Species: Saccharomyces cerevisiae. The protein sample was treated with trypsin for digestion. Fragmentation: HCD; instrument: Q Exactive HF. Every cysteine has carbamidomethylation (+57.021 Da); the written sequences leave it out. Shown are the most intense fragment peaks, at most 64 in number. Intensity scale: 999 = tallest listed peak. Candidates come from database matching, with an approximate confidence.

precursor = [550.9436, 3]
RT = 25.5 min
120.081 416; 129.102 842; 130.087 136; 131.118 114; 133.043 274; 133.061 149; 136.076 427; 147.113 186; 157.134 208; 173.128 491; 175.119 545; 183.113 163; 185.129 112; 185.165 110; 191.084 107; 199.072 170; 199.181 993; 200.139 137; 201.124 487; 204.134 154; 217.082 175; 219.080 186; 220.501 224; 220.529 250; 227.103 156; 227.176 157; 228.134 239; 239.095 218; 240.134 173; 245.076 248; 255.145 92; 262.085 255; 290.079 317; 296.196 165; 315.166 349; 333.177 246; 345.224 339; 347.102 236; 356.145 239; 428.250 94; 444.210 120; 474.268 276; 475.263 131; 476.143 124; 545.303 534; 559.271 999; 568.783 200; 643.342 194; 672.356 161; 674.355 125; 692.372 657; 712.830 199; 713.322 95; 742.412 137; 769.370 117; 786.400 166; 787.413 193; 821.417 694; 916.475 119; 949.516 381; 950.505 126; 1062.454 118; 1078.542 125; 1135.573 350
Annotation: 120.08 is immonium F; 133.04 is immonium C(cam); 175.12 is y1; 199.18 is a2; 227.18 is b2; 315.17 is internal GEK; 345.22 is y3; 347.10 is internal CEG; 444.21 is internal EGEK; 474.27 is y4; 475.26 is y8²⁺; 476.14 is internal CEGE; 545.30 is y5; 674.36 is y6-H2O; 692.37 is y6; 712.83 is y12²⁺; 769.37 is y13²⁺; 821.42 is y7; 949.52 is y8; 1078.54 is y9; 1135.57 is y10
Rank 1: LLCEGEKEFAEAVR, probability 0.99
Modified residues: only the fixed ones
Formula: C71H115N19O24S
Theoretical neutral mass: 1649.8083 Da
Cleavages seen: 11 of 13
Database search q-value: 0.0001
Protein: NEDD8-conjugating enzyme UBC12 (UBC12, P52491)
Taxon: Saccharomyces cerevisiae
Measured neutral mass: 1649.809 Da
Order not shown by the fragments: C3-E4, A12-V13